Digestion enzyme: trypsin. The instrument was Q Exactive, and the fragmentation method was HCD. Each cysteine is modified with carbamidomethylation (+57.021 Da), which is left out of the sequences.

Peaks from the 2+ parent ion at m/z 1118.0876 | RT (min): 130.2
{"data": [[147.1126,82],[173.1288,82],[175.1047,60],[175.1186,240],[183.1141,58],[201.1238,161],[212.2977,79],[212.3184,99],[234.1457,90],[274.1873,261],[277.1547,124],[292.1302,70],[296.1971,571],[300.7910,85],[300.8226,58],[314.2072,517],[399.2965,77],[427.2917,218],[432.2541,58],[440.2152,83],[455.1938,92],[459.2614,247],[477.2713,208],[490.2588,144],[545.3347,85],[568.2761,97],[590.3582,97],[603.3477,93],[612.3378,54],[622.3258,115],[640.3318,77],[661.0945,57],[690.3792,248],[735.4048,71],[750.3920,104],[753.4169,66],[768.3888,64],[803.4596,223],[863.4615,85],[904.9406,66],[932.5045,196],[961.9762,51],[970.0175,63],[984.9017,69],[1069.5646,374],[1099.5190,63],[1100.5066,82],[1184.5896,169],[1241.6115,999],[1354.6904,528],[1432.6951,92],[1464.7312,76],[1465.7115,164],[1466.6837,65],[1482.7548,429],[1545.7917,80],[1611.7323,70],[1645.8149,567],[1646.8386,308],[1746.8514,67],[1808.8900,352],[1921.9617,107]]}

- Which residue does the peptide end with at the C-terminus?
  Arginine, written R.

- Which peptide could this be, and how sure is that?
  ISILYYQLGDHELSLSEVR (0.99)

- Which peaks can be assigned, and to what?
  175.1186 -> y1 | 274.1873 -> y2 | 490.2588 -> y4 | 603.3477 -> y5 | 690.3792 -> y6 | 803.4596 -> y7 | 932.5045 -> y8 | 1069.5646 -> y9 | 1184.5896 -> y10 | 1241.6115 -> y11 | 1354.6904 -> y12 | 1482.7548 -> y13 | 1645.8149 -> y14 | 1808.8900 -> y15 | 904.9406 -> y15++ | 1921.9617 -> y16 | 201.1238 -> b2 | 314.2072 -> b3 | 427.2917 -> b4 | 590.3582 -> b5 | 753.4169 -> b6 | 1545.7917 -> b13 | 1464.7312 -> y13-H2O | 183.1141 -> b2-H2O | 296.1971 -> b3-H2O | 735.4048 -> b6-H2O | 863.4615 -> b7-H2O | 173.1288 -> a2 | 399.2965 -> a4 | 277.1547 -> int(LY) | 292.1302 -> int(YQ) | 440.2152 -> int(LYY) | 455.1938 -> int(YYQ) | 477.2713 -> int(SILY) | 568.2761 -> int(LYYQ)

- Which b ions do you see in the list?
  b2, b3, b4, b5, b6 and b13.

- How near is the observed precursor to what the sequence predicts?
  The error is +1.1 ppm, given a calculated m/z of 1118.0864.